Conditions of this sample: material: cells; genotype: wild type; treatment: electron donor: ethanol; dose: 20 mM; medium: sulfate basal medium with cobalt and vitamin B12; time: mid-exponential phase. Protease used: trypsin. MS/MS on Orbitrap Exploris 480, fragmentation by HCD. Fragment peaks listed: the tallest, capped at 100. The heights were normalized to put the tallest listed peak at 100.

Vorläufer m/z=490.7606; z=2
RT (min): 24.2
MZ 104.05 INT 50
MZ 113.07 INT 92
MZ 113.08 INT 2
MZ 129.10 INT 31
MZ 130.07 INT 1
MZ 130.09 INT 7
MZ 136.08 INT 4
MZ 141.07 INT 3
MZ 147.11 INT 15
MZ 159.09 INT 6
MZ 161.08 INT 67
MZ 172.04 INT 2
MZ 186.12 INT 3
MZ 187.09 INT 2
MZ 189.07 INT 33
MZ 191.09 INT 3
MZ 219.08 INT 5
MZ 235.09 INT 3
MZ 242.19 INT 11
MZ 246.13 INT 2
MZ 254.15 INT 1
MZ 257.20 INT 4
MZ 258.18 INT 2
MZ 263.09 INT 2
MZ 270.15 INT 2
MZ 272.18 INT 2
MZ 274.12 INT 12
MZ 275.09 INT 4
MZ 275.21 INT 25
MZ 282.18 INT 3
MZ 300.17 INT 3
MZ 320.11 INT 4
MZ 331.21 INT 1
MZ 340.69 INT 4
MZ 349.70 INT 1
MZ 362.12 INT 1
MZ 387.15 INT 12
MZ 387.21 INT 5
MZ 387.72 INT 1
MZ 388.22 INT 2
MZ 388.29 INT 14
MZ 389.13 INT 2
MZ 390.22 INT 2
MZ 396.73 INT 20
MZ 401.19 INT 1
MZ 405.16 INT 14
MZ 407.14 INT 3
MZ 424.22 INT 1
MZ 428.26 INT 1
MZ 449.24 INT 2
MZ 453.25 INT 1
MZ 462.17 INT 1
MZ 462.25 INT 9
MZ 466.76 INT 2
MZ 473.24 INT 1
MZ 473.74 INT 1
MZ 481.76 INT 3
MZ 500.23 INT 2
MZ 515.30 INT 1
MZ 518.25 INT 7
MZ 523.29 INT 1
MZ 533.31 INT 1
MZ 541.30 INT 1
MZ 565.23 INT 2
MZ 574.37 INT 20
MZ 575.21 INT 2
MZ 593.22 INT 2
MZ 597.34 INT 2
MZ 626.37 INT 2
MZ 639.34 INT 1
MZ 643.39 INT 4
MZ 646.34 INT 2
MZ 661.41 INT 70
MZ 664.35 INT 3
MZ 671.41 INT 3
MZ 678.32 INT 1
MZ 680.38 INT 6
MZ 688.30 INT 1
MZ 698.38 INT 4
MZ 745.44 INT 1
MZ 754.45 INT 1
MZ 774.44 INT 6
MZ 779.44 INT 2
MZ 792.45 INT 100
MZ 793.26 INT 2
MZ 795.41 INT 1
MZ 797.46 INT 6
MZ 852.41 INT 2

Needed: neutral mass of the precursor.
The value is 979.507 Da, the product of (m/z − 1.00728) and 2.

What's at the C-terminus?
Lysine (K)

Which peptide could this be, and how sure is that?
GMMSWLKK 0.99

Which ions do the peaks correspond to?
m/z 104.05: M immonium
m/z 129.10: y1-H2O+
m/z 130.09: y1-NH3+
m/z 147.11: y1+
m/z 159.09: W immonium
m/z 161.08: a2+
m/z 189.07: b2+
m/z 191.09: internal MS-CO
m/z 219.08: internal MS
m/z 235.09: internal MM-CO
m/z 242.19: internal LK
m/z 246.13: internal SW-CO
m/z 257.20: y2-H2O+
m/z 258.18: y2-NH3+
m/z 263.09: internal MM
m/z 272.18: internal WL-CO
m/z 274.12: internal SW
m/z 275.21: y2+
m/z 300.17: internal WL
m/z 320.11: b3+
m/z 331.21: y5++
m/z 387.15: internal MSW-H2O
m/z 387.21: internal SWL
m/z 387.72: y6-H2O++
m/z 388.29: y3+
m/z 389.13: b4-H2O+
m/z 396.73: y6++
m/z 405.16: internal MSW
m/z 407.14: b4+
m/z 428.26: internal WLK
m/z 453.25: y7-H2O++
m/z 462.25: y7++
m/z 481.76: precursor-H2O++
m/z 515.30: internal SWLK
m/z 518.25: internal MSWL
m/z 574.37: y4+
m/z 575.21: b5-H2O+
m/z 593.22: b5+
m/z 643.39: y5-H2O+
m/z 661.41: y5+
m/z 688.30: b6-H2O+
m/z 774.44: y6-H2O+
m/z 792.45: y6+

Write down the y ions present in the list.
y1, y2, y3, y4, y5, y6 and y7.

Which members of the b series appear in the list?
b2, b3, b4 and b5.

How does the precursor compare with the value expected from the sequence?
The computed m/z is 490.7564; the error is therefore +8.5 ppm.